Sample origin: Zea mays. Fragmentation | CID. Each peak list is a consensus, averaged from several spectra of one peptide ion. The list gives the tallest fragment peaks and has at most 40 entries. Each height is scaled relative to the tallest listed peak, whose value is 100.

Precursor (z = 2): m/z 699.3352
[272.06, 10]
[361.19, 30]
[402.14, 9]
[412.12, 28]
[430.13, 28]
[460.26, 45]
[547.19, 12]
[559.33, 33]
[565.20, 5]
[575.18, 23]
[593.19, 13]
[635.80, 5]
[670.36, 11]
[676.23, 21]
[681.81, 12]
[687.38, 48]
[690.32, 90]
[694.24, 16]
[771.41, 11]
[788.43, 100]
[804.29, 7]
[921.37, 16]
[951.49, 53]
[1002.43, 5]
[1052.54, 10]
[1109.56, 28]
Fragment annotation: 361.19 y2 +WR, 460.26 y3 +V, 559.33 y4 +V, 687.38 y5 +Q, 788.43 y6 +T, 951.49 y7 +Y, 1052.54 y8 +T, 1109.56 y9 +G, 670.36 y5-NH3, 771.41 y6-NH3, 272.06 b2-NH3, 430.13 b4-NH3, 593.19 b5-NH3, 694.24 b6-NH3, 921.37 b8-NH3, 690.32 p-H2O++
Call: QC[Carbamidomethyl]GTYTQVVWR
Confidence in the match: 99%
Molecular formula: C61H92N18O18S
Theoretical neutral mass: 1396.6558 Da
Bond coverage: 8 of 10
Residues the ladder does not order: Q1-C2, W10-R11